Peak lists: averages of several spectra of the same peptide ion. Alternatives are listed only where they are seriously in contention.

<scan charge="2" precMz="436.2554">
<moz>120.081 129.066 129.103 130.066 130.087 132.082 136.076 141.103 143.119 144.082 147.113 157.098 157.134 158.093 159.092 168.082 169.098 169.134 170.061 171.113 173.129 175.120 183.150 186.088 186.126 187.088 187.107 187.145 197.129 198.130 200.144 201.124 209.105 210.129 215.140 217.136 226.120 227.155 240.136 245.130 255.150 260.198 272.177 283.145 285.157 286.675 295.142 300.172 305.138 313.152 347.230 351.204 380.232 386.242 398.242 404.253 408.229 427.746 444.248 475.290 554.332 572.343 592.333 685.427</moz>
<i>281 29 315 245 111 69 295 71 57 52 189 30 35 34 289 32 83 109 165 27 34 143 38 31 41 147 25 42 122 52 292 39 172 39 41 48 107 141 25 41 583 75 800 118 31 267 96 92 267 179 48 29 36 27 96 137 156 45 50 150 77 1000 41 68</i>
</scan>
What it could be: {"WLPAGSLK": 0.99}
Chemical formula: C42H66N10O10
Bond coverage: 7 of 7
Stretches of unproven order: none
Peak annotations:
mz,ion
129.10,y1-H2O
130.09,y1-NH3
147.11,y1
159.09,immonium W
226.12,int(PAG)
260.20,y2
272.18,a2
286.68,y6^2
300.17,b2
313.15,int(PAGS)
347.23,y3
386.24,y4-H2O
404.25,y4
427.75,precursor-NH3^2
475.29,y5
554.33,y6-H2O
572.34,y6
685.43,y7

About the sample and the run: Organism: Escherichia coli. Fragmentation was done with HCD.